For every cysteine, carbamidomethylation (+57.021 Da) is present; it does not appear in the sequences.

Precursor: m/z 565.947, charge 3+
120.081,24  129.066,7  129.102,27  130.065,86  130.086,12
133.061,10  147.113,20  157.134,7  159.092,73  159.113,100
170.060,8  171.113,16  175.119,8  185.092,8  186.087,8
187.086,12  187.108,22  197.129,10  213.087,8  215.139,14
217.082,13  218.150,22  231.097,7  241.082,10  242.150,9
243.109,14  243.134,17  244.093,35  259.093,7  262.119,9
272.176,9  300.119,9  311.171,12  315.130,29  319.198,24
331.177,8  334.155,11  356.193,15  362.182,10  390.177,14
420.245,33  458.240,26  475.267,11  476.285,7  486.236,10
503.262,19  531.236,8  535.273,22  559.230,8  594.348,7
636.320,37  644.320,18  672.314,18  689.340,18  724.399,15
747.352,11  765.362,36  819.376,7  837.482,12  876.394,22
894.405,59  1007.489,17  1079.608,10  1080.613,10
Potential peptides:
#1 LGANFWIEETDTTAK [firm]
Modified residues: none
Elemental formula: C76H114N18O26
Calculated mass: 1694.8152 Da
Intensity explained: 58%
Backbone bonds with an ion: 13 of 14
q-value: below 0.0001
Measured neutral mass: 1694.819 Da
Annotated peaks: 120.081: F immonium, 129.066: int GA, 129.102: y1-H2O, 130.086: y1-NH3, 147.113: y1, 159.092: W immonium, 171.113: b2, 186.087: int AN, 213.087: int ET-H2O, 215.139: int IE-CO, 217.082: int TD, 218.150: y2, 231.097: int ET, 241.082: int EE-H2O, 242.150: b3, 243.109: int GAN, 243.134: int IE, 259.093: int EE, 262.119: int NF, 319.198: y3, 334.155: int FW, 356.193: b4, 390.177: int GANF, 420.245: y4, 475.267: a5, 486.236: b5-NH3, 503.262: b5, 535.273: y5, 636.320: y6, 672.314: b6-NH3, 689.340: b6, 747.352: y7-H2O, 765.362: y7, 876.394: y8-H2O, 894.405: y8, 1007.489: y9
Another precursor seems to contribute: SVDQALEILTFSNKK (3+, m/z 564.98): 187.108: b2, 476.285: y4, 724.399: y6, 837.482: y7, 1079.608: y9

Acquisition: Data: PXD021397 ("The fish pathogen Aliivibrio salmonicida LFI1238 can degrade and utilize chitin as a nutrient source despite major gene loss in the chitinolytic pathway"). Sample source (organism): Aliivibrio salmonicida LFI1238. Conditions of this sample: strain: LFI1238; medium: minimal medium with 1% beta-chitin as sole carbon source; time: mid-exponential phase. Peptides were generated by digestion with trypsin. Instrument: Q Exactive; fragmentation: HCD.